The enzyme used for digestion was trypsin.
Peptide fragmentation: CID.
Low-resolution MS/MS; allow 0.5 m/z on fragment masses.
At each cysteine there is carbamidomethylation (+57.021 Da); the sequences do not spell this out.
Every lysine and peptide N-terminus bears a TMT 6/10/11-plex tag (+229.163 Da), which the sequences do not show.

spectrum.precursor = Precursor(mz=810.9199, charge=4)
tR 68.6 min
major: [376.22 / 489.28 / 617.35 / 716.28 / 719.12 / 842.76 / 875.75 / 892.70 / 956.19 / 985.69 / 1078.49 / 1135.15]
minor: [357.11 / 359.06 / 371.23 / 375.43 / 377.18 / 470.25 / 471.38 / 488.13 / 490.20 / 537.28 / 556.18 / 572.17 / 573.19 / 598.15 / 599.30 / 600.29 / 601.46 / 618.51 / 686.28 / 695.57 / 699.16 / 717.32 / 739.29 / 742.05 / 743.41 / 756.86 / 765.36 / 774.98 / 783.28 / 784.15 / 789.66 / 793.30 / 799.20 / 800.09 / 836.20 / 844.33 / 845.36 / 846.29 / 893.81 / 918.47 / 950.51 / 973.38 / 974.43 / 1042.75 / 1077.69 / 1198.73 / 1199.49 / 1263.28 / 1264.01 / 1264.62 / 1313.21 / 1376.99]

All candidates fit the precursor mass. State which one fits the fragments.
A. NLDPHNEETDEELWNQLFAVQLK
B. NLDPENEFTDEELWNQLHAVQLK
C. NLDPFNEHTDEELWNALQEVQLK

C; NLDPFNEHTDEELWNALQEVQLK.

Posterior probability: 99%
Identified fragments:
* 376.22 = y1
* 377.18 = y1 13C
* 489.28 = y2
* 490.20 = y2 13C
* 572.17 = b3
* 573.19 = b3 13C
* 599.30 = y3-H2O
* 600.29 = y3-NH3
* 601.46 = y3-NH3 13C
* 617.35 = y3
* 618.51 = y3 13C
* 716.28 = y4
* 717.32 = y4 13C
* 836.20 = b12²⁺
* 845.36 = y5
* 846.29 = y5 13C
* 892.70 = b13²⁺
* 973.38 = y6
* 985.69 = b14²⁺
* 1042.75 = b15²⁺
* 1078.49 = b16²⁺
* 1198.73 = b18²⁺
* 1263.28 = b19²⁺